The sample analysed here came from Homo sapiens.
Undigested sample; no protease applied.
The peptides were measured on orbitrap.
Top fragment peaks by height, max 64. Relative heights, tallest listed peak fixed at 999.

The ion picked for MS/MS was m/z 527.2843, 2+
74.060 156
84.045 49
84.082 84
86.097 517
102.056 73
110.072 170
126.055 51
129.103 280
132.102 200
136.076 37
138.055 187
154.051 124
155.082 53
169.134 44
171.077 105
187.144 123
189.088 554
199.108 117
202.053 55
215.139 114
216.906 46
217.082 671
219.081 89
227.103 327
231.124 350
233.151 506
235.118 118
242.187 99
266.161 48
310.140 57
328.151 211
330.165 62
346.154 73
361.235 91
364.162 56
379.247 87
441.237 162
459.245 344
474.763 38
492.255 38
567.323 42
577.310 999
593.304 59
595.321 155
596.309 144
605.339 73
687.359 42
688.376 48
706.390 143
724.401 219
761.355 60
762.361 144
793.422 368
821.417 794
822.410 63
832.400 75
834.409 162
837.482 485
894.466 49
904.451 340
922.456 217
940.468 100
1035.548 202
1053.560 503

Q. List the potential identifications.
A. SEIKHPETI
Confidence: confident, 99%

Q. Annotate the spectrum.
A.
mz,ion
132.102,y1 +I
233.151,y2 +T
459.245,y4 +PE
596.309,y5 +H
724.401,y6 +K
837.482,y7 +I
217.082,b2 +SE
330.165,b3 +I
595.321,b5 +KH
821.417,b7 +PE
922.456,b8 +T
215.139,y2-H2O
706.390,y6-H2O
474.763,y8-H2O^2+
441.237,b4-NH3
577.310,b5-H2O
904.451,b8-H2O
189.088,a2
567.323,a5
793.422,a7
894.466,a8
1053.560,p
199.108,internal PE-CO
227.103,internal PE
235.118,internal HP
242.187,internal IK
266.161,internal KH
310.140,internal PET-H2O
328.151,internal PET
346.154,internal HPE-H2O
364.162,internal HPE
379.247,internal IKH
492.255,internal KHPE
74.060,immonium T
84.045,immonium E-H2O
84.082,immonium K-NH3
86.097,immonium L/I
102.056,immonium E
110.072,immonium H